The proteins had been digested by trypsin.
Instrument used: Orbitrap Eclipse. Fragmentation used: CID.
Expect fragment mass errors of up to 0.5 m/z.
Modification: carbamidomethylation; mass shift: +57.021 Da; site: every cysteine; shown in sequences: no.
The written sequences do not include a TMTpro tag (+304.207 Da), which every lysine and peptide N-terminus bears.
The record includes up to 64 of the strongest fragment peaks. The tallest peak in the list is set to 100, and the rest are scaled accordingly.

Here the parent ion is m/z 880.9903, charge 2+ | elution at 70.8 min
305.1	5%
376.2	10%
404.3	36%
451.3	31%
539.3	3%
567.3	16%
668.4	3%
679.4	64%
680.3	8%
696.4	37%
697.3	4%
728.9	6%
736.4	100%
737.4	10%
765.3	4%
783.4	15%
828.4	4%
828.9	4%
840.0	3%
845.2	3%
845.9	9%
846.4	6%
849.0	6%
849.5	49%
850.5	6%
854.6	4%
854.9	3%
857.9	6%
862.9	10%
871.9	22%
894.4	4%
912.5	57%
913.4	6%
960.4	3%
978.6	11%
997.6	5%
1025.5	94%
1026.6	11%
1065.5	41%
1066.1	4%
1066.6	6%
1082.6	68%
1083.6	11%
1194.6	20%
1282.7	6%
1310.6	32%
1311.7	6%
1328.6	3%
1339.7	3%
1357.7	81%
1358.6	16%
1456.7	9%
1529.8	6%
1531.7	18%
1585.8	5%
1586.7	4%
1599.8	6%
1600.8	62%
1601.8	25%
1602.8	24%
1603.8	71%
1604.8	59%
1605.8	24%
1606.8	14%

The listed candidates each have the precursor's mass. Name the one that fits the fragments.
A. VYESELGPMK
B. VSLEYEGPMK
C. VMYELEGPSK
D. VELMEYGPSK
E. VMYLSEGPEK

A fits best. How many b and y ions match? 16 for A, 8 for B, 5 for C, 5 for D and 5 for E.

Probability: 0.99
Assigned peaks: 376.2 a1; 404.3 b1; 451.3 y1; 539.3 a2; 567.3 b2; 668.4 a3; 679.4 y3; 680.3 y3 13C; 696.4 b3; 697.3 b3 13C; 736.4 y4; 737.4 y4 13C; 765.3 b4-H2O; 783.4 b4; 849.5 y5; 850.5 y5 13C; 871.9 prec-H2O++; 894.4 b5-H2O; 912.5 b5; 913.4 b5 13C; 960.4 y6-H2O; 978.6 y6; 997.6 a6; 1025.5 b6; 1026.6 b6 13C; 1065.5 y7; 1082.6 b7; 1083.6 b7 13C; 1194.6 y8; 1282.7 a9; 1310.6 b9; 1311.7 b9 13C; 1339.7 y9-H2O; 1357.7 y9; 1358.6 y9 13C